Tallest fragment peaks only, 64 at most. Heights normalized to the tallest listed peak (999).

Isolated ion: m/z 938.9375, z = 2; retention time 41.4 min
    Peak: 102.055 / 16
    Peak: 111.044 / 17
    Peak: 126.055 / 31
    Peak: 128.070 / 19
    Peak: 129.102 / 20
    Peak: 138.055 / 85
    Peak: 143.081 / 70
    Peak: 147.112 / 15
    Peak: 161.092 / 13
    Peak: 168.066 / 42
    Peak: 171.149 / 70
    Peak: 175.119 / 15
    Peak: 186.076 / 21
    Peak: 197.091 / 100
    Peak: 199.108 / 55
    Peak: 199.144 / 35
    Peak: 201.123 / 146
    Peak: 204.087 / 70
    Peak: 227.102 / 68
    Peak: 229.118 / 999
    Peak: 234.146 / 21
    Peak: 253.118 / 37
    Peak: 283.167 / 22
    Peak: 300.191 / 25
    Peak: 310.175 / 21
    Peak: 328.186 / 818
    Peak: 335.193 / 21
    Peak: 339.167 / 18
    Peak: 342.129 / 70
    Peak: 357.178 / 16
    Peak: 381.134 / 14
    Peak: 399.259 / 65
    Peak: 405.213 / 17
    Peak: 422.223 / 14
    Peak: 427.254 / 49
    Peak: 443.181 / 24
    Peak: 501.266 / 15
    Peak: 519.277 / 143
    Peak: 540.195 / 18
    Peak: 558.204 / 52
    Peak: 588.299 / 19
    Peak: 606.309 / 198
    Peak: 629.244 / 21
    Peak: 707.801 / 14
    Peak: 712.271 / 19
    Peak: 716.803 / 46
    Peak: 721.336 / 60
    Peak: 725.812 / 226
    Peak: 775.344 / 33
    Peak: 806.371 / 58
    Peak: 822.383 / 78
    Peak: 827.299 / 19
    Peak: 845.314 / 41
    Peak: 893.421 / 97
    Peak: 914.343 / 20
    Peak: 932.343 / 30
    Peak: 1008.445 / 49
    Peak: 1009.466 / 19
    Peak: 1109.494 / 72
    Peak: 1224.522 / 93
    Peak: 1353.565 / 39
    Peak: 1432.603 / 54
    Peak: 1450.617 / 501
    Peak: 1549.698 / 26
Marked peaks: imm. E (102.055); y_1-H2O (129.102); y_1 (147.112); int(VV-CO) (171.149); int(PE-CO) (199.108); int(VV) (199.144); a_2 (201.123); int(PE) (227.102); b_2 (229.118); y_2 (234.146); a_3 (300.191); b_3-H2O (310.175); b_3 (328.186); y_3 (335.193); int(PED) (342.129); a_4 (399.259); y_4 (422.223); b_4 (427.254); y_5-H2O (501.266); y_5 (519.277); int(PEDTD) (558.204); y_6-H2O (588.299); y_6 (606.309); int(PEDTDA) (629.244); y_14-H2O++ (716.803); y_7 (721.336); y_14++ (725.812); y_15++ (775.344); y_8 (822.383); y_9 (893.421); y_10 (1008.445); y_11 (1109.494); y_12 (1224.522); y_13 (1353.565); y_14-H2O (1432.603); y_14 (1450.617); y_15 (1549.698)
Leading candidate: VEVVPEDTDATDSPSTSK
Match confidence: 99%
PTMs: none
Molecular formula: C77H125N19O35
Monoisotopic mass: 1875.8585 Da
Explained intensity: 83%
Cleavages seen: 16 of 17
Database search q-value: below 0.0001
Protein: Zinc finger protein 593 homolog (CG3224, Q9W3Y0)
Location: 134-151
Species: Drosophila melanogaster
Measured neutral mass: 1875.860 Da
Order not fixed by the main ion series: V1-E2

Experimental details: The specimen is from Drosophila melanogaster. The digest was prepared with trypsin. Mass spectrometer Q Exactive, fragmentation HCD.